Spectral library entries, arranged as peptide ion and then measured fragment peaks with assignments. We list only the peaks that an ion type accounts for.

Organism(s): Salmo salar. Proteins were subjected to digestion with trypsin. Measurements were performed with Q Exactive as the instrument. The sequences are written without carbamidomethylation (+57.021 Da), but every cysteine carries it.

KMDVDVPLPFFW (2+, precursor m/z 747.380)
352.164 | 100 y(2)
898.469 | 92 b(8)
245.128 | 89 PF internal
205.097 | 71 y(1)
688.332 | 66 b(6)
217.133 | 56 PF-CO internal
159.091 | 56 W immonium
392.196 | 38 PFF internal
596.288 | 31 y(4)
589.263 | 23 b(5)
870.469 | 19 a(8)
1142.584 | 17 b(10)
474.238 | 15 b(4)
571.255 | 8 b(5)-H2O
375.170 | 8 b(3)
670.314 | 7 b(6)-H2O
660.334 | 7 a(6)
455.265 | 5 PLPF internal
295.143 | 5 FF internal
How sure: confident, 99%